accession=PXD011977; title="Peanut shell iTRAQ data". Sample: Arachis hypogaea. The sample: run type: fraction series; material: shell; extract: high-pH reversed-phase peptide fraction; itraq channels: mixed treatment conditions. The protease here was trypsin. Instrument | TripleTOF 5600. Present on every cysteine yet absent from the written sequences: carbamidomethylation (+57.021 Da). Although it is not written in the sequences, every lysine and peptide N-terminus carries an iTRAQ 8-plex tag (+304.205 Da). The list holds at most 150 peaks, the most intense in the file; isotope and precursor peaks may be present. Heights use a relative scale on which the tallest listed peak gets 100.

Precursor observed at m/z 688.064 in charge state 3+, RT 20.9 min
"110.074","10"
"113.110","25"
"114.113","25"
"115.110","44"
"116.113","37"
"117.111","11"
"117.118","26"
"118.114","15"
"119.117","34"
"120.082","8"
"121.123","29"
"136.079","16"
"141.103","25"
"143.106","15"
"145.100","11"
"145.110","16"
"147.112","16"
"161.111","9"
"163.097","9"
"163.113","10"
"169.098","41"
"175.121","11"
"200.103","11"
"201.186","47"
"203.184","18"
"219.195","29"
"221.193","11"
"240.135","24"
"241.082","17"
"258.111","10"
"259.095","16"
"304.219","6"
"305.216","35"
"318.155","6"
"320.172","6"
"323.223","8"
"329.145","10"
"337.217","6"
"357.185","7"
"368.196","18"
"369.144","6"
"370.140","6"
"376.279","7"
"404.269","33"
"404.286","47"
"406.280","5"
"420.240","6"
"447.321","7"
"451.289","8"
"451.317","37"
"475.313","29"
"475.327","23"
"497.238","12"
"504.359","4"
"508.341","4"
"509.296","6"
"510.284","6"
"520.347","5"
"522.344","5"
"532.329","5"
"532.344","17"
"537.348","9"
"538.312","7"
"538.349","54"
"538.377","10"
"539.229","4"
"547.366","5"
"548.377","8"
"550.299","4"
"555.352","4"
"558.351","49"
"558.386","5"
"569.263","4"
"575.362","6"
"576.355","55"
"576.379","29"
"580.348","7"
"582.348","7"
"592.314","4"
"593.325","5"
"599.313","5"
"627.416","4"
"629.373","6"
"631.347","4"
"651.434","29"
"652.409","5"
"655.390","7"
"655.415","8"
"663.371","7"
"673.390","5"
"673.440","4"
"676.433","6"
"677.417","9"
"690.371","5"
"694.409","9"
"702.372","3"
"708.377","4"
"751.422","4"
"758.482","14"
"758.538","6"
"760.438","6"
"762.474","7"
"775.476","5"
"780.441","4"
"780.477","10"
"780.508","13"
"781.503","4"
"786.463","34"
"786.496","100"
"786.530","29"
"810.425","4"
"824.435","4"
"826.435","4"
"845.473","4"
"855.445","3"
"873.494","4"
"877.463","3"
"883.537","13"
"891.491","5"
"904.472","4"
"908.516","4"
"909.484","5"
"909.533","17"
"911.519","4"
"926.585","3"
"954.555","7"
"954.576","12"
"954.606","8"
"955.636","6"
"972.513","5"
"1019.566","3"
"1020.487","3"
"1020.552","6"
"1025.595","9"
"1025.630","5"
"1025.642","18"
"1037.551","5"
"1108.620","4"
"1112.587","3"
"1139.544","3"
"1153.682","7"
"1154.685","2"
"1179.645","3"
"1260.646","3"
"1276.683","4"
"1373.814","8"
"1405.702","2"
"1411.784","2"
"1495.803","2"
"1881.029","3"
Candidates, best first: {"VATPLPAAQEELSK": "99%"}
Molecular formula: C78[13C]14H156N22[15N]2O28
Matched intensity: 43%
Fragment assignments: reporter at 113.110, reporter at 114.113, reporter at 115.110, reporter at 116.113, reporter at 117.111, reporter at 117.118, reporter at 118.114, reporter at 119.117, PAA internal at 240.135, AQE internal at 329.145, a1 at 376.279, b1 at 404.286, a2 at 447.321, y1 at 451.317, b2 at 475.313, PAAQE internal at 497.238, y6-H2O(2+) at 510.284, y2-H2O at 520.347, y2 at 538.349, a3 at 548.377, b3-H2O at 558.351, b3 at 576.355, y3 at 651.434, b4-H2O at 655.415, y4-H2O at 762.474, y4 at 780.477, b5 at 786.496, b6 at 883.537, y5-H2O at 891.491, y5 at 909.533, b7 at 954.606, y6-H2O at 1019.566, y6-NH3 at 1020.552, b8 at 1025.630, y7 at 1108.620, b9 at 1153.682, b9 M+1 at 1154.685, y8 at 1179.645, y9 at 1276.683, b11 at 1411.784